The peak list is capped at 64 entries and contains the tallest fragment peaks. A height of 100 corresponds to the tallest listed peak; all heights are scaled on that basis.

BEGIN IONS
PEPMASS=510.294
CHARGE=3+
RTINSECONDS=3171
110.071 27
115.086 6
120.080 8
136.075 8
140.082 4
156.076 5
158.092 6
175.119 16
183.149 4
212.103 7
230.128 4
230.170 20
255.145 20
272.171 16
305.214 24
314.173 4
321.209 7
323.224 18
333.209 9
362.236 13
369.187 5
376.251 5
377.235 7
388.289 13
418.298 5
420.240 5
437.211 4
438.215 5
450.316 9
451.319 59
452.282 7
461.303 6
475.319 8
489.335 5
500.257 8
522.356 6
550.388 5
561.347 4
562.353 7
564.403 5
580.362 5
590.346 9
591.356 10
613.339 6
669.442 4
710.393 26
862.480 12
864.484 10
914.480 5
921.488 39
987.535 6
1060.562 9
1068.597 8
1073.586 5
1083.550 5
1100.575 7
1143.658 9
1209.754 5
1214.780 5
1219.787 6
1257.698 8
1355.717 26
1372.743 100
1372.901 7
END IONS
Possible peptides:
#1 [+304.2071]-FRPNPLNNPR (99%)
Mods: a TMTpro tag on the N-terminus
Elemental formula: C62[13C]7H110N20[15N]2O17
Share of listed intensity explained: 30%
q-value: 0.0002
Source protein: SURP and G-patch domain-containing protein 1 (Sugp1, Q8CH02)
Protein's organism: Mus musculus
Stretches of unproven order: P3-N4
Labelled peaks: F immonium = 120.080, y1-NH3 = 158.092, y1 = 175.119, y2-NH3 = 255.145, y2 = 272.171, cleaved tag = 305.214, y3-NH3 = 369.187, b1 = 452.282, y4 = 500.257, b2-NH3 = 591.356, y5 = 613.339, y6 = 710.393, y8 = 921.488, y9-NH3 = 1060.562, b7 = 1143.658, b8 = 1257.698

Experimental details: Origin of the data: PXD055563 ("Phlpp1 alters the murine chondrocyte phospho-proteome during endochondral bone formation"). Species of origin: Mus musculus. The sample: material: chondrocytes; extract: total protein (unenriched); fraction: 10. The sample was digested using trypsin. Run on Orbitrap Fusion Lumos.